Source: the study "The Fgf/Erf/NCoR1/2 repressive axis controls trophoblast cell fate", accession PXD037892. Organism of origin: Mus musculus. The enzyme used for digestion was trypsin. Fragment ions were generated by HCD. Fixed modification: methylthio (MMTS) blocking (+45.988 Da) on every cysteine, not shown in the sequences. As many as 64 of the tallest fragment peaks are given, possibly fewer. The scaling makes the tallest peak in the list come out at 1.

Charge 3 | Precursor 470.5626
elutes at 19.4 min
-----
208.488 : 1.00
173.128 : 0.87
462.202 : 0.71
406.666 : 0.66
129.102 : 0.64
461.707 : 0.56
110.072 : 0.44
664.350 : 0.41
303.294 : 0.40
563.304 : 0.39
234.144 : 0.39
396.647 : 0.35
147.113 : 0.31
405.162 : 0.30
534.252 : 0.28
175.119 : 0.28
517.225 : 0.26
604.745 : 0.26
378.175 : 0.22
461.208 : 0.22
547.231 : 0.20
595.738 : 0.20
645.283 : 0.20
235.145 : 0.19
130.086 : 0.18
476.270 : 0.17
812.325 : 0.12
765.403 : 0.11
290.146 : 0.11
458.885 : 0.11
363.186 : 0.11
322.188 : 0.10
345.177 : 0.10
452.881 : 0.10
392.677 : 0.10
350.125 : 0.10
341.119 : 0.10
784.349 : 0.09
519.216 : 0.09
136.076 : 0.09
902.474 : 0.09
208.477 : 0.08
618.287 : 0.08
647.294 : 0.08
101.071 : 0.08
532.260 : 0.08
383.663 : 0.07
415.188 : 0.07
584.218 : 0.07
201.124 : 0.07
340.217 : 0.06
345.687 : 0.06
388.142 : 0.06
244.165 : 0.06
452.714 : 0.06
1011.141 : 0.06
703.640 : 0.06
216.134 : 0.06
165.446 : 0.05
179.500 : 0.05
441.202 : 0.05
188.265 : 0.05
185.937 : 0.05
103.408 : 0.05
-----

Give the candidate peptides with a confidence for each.
KEGSDQTTSIESK
Estimated confidence: confident, 99%

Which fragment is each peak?
y1-H2O+ at 129.102, y6+ at 664.350, y5+ at 563.304, y2+ at 234.144, y1+ at 147.113, b5+ at 517.225, b6+ at 645.283, y1-NH3+ at 130.086, y4+ at 476.270, y7+ at 765.403, y3+ at 363.186, y3-H2O+ at 345.177, Q immonium at 101.071, b8-H2O++ at 415.188, y2-H2O+ at 216.134

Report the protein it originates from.
PHD finger protein 3 (Phf3, B2RQG2), residues 677 to 689.